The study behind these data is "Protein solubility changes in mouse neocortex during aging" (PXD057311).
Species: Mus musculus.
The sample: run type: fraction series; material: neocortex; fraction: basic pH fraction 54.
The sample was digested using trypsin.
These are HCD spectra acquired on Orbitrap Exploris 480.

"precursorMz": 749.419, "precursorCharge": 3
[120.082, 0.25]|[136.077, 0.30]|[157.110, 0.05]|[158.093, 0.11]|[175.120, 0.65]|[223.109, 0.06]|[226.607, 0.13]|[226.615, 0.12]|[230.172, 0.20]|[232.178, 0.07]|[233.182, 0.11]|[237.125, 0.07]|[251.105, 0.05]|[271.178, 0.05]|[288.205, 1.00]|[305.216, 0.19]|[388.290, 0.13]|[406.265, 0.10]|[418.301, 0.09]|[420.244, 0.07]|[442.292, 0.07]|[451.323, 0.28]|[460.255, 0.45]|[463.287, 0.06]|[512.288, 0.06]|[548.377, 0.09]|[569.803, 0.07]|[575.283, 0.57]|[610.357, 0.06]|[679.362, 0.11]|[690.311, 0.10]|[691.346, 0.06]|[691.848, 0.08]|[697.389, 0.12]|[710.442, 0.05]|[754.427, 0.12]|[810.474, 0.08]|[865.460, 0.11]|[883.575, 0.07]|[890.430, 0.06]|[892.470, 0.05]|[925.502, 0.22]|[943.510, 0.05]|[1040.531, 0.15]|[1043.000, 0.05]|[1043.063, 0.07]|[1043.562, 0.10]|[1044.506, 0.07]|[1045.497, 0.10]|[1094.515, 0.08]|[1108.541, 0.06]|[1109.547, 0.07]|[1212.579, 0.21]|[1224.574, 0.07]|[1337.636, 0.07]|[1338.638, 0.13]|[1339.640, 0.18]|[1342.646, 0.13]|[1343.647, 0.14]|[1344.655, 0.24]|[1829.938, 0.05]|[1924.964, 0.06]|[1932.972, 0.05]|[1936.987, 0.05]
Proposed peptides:
- [TMTpro]-ITDEEELNDYK[TMTpro]LR (90%)
Matched intensity: 30% | Bond coverage: 5 of 12 | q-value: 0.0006 | Protein's organism: Mus musculus | Precursor neutral mass: 2245.235 Da | Order not shown by the fragments: T2-E5, E6-D9, Y10-K11
Explained peaks: imm Y 136.077, y1-H2O 157.110, y1-NH3 158.093, y1 175.120, y2-NH3 271.178, y2 288.205, whole tag 305.216, b1 418.301, y4²⁺ 442.292, y4 883.575, b5 892.470